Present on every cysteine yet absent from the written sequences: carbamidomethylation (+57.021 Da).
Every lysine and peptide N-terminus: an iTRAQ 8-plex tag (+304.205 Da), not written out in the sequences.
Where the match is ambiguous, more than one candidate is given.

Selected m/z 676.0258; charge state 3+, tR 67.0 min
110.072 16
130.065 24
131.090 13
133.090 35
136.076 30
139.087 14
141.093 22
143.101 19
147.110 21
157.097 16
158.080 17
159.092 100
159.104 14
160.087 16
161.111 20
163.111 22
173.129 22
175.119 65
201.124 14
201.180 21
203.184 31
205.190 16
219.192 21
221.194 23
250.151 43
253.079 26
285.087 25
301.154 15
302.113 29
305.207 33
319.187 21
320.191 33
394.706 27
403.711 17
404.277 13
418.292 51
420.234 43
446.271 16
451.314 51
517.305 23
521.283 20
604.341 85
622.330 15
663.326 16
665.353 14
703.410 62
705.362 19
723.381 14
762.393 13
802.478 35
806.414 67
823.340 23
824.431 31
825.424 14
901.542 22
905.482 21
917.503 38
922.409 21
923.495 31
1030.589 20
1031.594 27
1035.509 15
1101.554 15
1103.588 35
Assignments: 159.092 [immonium W], 173.129 [internal TV-28], 175.119 [y_1], 201.124 [internal TV], 250.151 [y_5-18(2+)], 302.113 [internal WD], 420.234 [b_1], 446.271 [y_4], 517.305 [y_5], 521.283 [b_2], 604.341 [y_6], 622.330 [b_3], 703.410 [y_7], 705.362 [b_4-18], 723.381 [b_4], 802.478 [y_8], 806.414 [b_5-18], 824.431 [b_5], 905.482 [b_6-18], 917.503 [y_9], 923.495 [b_6], 1103.588 [y_10]
Plausible peptides:
- DTTTTVWDVVSATVAR: almost certain
Chemical formula: C81[13C]7H144N23[15N]O30
Calculated monoisotopic mass: 2025.0685 Da
Error: -6.4 ppm
Backbone bonds with an ion: 13 of 15
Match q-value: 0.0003

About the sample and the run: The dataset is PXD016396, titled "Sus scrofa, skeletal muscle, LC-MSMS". In terms of species, the sample is from Sus scrofa domesticus. Protease: trypsin. For these measurements the instrument was Orbitrap Fusion and fragmentation was done by HCD.